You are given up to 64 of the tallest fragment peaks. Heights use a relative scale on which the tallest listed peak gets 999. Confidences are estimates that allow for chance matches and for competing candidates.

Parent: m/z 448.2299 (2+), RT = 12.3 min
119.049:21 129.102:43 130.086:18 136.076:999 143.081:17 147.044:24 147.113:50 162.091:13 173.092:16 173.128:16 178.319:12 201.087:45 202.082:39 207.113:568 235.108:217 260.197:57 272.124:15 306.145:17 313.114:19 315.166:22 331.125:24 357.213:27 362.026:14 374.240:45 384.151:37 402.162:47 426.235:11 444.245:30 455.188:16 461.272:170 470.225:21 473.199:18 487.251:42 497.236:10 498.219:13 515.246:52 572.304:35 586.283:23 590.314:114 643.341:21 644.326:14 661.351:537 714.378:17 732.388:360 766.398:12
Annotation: {"147.113": "y1", "260.197": "y2", "374.240": "y3", "461.272": "y4", "590.314": "y5", "661.351": "y6", "732.388": "y7", "235.108": "b2", "306.145": "b3", "129.102": "y1-H2O", "130.086": "y1-NH3", "357.213": "y3-NH3", "444.245": "y4-NH3", "572.304": "y5-H2O", "643.341": "y6-H2O", "644.326": "y6-NH3", "714.378": "y7-H2O", "207.113": "a2", "143.081": "int. AA", "173.092": "int. AE-CO", "201.087": "int. AE", "202.082": "int. SN", "272.124": "int. AAE", "313.114": "int. ESN-H2O", "315.166": "int. SNL", "331.125": "int. ESN", "402.162": "int. AESN", "136.076": "immonium Y"}
Candidate sequences:
1. YAAESNLK [firm]
Precursor mass error: +0.6 ppm
Cleavages seen: 7 of 7
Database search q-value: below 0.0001
Measured neutral mass: 894.445 Da

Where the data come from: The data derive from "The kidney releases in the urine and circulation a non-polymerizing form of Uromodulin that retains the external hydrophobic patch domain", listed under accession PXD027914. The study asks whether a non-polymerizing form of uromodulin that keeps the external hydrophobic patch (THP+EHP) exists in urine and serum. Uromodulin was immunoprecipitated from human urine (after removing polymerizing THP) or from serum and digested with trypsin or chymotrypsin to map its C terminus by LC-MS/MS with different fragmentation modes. Protease for the digest: trypsin. The fragments were produced by HCD.